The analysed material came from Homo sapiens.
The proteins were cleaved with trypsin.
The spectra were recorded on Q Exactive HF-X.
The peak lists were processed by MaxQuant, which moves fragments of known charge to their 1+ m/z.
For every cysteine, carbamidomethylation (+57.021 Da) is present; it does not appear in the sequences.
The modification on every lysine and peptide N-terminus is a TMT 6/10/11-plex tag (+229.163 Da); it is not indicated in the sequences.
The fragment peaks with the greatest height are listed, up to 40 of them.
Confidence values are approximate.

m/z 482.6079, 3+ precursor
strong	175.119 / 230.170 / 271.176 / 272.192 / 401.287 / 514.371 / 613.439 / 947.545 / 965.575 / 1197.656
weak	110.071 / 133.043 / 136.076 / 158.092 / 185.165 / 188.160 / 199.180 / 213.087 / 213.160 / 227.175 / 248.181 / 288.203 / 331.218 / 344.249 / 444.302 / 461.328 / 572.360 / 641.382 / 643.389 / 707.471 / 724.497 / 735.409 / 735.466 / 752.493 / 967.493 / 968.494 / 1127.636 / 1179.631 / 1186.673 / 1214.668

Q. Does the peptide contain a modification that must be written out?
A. Negative.

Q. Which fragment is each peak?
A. 133.043: imm(C(cam)); 158.092: y1-NH3; 175.119: y1; 230.170: cleaved tag; 271.176: y2-NH3; 288.203: y2; 331.218: b1; 444.302: b2; 572.360: b3; 643.389: y5

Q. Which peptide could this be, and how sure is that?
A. TLQCANIQLR
How sure: very strong, 98%

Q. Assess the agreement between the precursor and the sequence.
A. The expected m/z is 482.6081, making the error -0.3 ppm.

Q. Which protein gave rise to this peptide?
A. Kallikrein-13 (KLK13, Q9UKR3), residues 175 to 184.

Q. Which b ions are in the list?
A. b1, b2 and b3.

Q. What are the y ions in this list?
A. y1, y2 and y5.